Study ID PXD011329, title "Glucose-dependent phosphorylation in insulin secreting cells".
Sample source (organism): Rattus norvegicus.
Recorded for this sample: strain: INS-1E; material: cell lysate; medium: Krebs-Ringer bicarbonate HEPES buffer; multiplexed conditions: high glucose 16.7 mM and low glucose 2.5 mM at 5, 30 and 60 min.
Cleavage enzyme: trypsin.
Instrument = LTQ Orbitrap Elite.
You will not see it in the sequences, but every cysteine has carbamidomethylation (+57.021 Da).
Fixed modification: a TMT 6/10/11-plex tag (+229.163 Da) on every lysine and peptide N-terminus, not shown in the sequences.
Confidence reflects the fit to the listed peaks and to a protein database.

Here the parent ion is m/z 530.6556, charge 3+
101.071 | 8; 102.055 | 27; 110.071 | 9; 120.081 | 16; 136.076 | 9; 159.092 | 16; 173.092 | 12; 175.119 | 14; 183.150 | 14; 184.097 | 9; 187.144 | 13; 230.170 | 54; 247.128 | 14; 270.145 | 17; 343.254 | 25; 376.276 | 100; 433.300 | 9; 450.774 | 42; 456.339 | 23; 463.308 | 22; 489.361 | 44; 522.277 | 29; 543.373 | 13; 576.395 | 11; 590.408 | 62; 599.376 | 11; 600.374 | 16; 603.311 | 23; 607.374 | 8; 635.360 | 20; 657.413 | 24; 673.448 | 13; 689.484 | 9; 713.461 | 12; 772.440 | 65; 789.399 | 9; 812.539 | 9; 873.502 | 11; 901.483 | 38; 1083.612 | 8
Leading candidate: LLSNDEVTIK (0.99)
Modified residues: only the fixed ones
Calculated monoisotopic mass: 1588.9442 Da
Backbone bonds with an ion: 9 of 9
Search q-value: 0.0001
Measured neutral mass: 1588.945 Da
Annotation: 376.28 y1 | 489.36 y2 | 590.41 y3 | 343.25 b1 | 456.34 b2 | 543.37 b3 | 657.41 b4 | 772.44 b5 | 901.48 b6 | 102.06 immonium E | 230.17 cleaved tag